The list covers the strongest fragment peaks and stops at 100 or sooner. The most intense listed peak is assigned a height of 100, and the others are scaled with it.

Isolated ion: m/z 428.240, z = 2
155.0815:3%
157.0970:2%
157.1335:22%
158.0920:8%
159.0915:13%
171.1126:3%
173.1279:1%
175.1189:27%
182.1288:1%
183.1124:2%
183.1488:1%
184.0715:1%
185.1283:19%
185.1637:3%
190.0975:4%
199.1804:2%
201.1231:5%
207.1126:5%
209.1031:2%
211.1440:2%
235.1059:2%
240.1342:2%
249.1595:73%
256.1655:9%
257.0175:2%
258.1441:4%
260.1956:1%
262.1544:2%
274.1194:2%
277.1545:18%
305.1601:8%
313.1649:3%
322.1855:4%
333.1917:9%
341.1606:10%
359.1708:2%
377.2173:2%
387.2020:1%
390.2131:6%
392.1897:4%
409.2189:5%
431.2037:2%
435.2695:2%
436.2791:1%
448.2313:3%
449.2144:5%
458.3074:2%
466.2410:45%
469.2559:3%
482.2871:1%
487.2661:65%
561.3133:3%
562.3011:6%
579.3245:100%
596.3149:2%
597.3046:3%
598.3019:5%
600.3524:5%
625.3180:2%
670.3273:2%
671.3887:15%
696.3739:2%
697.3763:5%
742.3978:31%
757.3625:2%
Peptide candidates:
- LYLGSFR (confident, 99%)
PTMs: none; Monoisotopic mass: 854.4650 Da; Intensity explained: 53%; Bonds covered: 5 of 6; Neutral mass: 854.465 Da; Stretches of unproven order: L1-Y2
Peak labels: 175.1189 y1+; 322.1855 y2+; 409.2189 y3+; 466.2410 y4+; 579.3245 y5+; 277.1545 b2+; 158.0920 y1-NH3+; 305.1601 y2-NH3+; 392.1897 y3-NH3+; 448.2313 y4-H2O+; 449.2144 y4-NH3+; 561.3133 y5-H2O+; 562.3011 y5-NH3+; 249.1595 a2+; 171.1126 int. LG; 207.1126 int. SF-CO; 235.1059 int. SF; 240.1342 int. LGS-H2O; 258.1441 int. LGS
Probably co-isolated: IAALPGWK, 2+, precursor 428.26. Ions: 185.1283 b2+; 256.1655 b3+; 333.1917 y2+; 390.2131 y3+; 487.2661 y4+; 600.3524 y5+; 671.3887 y6+

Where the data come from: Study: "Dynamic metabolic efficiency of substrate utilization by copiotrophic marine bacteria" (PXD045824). The study's record names Alteromonas macleodii and Ruegeria pomeroyi DSS-3. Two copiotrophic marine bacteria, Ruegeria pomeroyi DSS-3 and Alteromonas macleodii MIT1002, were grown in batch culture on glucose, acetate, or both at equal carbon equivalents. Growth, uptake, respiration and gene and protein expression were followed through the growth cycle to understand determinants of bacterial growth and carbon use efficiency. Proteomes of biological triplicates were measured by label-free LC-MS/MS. Proteins were proteolysed with trypsin. The instrument in this experiment was Orbitrap Fusion.